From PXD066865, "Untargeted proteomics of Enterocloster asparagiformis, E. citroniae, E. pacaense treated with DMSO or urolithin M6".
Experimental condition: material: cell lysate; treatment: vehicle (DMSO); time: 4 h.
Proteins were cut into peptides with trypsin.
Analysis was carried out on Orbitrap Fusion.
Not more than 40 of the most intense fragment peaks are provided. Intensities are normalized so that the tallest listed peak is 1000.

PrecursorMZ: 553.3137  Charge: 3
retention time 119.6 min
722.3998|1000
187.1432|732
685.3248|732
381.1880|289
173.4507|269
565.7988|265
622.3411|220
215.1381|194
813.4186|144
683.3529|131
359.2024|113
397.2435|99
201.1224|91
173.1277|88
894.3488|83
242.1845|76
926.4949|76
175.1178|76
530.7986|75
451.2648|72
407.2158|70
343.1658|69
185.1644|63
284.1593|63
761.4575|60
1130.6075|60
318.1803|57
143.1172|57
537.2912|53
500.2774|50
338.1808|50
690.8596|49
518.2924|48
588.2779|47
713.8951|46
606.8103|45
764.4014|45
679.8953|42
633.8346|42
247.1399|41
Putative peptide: TISLLGFLKPGGDSPR (99%)
PTMs: none
Calculated monoisotopic mass: 1656.9199 Da
Precursor error: -0.4 ppm
Matched intensity: 73%
Bonds covered: 10 of 15
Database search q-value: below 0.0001
Species: Enterocloster citroniae
Order taken from the database: T1-I2, S3-L4, G11-D13, S14-P15
What each peak is: 175.1178 (y(1)) | 359.2024 (y(3)) | 588.2779 (y(6)) | 685.3248 (y(7)) | 343.1658 (y(7)++) | 813.4186 (y(8)) | 407.2158 (y(8)++) | 926.4949 (y(9)) | 537.2912 (y(10)++) | 565.7988 (y(11)++) | 622.3411 (y(12)++) | 722.3998 (y(14)++) | 215.1381 (b(2)) | 284.1593 (b(3)-H2O) | 397.2435 (b(4)-H2O) | 187.1432 (a(2)) | 173.1277 (int(IS-CO)) | 201.1224 (int(IS)) | 242.1845 (int(LK)) | 318.1803 (int(LGF))